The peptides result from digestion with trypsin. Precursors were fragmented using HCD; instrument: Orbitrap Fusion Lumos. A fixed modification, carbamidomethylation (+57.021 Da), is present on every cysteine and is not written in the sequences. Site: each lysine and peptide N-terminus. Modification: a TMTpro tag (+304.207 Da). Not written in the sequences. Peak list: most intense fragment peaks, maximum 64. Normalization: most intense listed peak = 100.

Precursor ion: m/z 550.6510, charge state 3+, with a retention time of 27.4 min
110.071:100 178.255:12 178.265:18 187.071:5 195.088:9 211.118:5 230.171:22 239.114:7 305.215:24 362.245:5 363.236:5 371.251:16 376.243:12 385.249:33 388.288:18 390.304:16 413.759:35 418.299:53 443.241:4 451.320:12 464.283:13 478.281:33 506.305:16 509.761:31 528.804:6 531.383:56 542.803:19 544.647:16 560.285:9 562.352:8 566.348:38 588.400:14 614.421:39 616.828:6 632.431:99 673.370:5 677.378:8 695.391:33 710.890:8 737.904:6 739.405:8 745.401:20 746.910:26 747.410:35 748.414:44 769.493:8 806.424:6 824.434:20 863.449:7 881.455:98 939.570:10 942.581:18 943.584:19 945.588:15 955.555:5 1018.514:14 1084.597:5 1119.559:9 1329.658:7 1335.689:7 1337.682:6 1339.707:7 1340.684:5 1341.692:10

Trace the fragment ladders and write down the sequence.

At charge 3+, a precursor m/z of 550.6510 gives a neutral mass of 1648.931 Da.

y ions: C-terminus first, starting mass water plus a proton (19.018):
y2 566.348: +547.330 = perhaps D + K(+304.21) (order unknown)
y3 695.391: +129.043 = E
y4 824.434: +129.043 = E
y5 881.455: +57.021 = G
y6 1018.514: +137.059 = H
y7 1119.559: +101.045 = T
Interval from the last y ion to the full peptide (MH+): 530.38 = maybe L/I + L/I, after taking off the terminal +304.21

In the b series, reading runs from the N-terminus and begins at a proton (1.007):
b1 418.299: +417.292 = L/I with the terminal +304.21
b2 531.383: +113.084 = L/I
b3 632.431: +101.048 = T
b4 769.493: +137.062 = H
b(n) 955.555: +186.062 = perhaps W, or A + D, or E + G (order unknown)
b(n) 1084.597: +129.042 = E
Beyond the last b ion, up to the whole peptide (MH+, less water): 547.33 = perhaps D + K(+304.21) (order unknown)

Putting the steps together: LLTHGEE{547.330}. This is not a full sequence. Any L could be I.

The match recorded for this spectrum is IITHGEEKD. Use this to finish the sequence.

The gap of 547.330 is K(+304.21)D, calculated 547.329.
Total: 1648.928 Da calculated, 1648.931 Da from the precursor.

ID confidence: 0.99
Matched peaks: 110.07: H immonium, 187.07: internal GE, 195.09: internal HG, 211.12: internal TH-CO, 239.11: internal TH, 305.22: whole tag, 376.24: b4-H2O++, 385.25: b4++, 390.30: a1+, 413.76: b5++, 418.30: b1+, 478.28: b6++, 509.76: y6++, 531.38: b2+, 542.80: b7++, 544.65: precursor-H2O+++, 560.29: y7++, 562.35: internal EK, 566.35: y2+, 614.42: b3-H2O+, 616.83: y8++, 632.43: b3+, 677.38: y3-H2O+, 695.39: y3+, 748.41: internal GEEK, 769.49: b4+, 806.42: y4-H2O+, 824.43: y4+, 863.45: y5-H2O+, 881.46: y5+, 955.56: b6+, 1018.51: y6+, 1084.60: b7+, 1119.56: y7+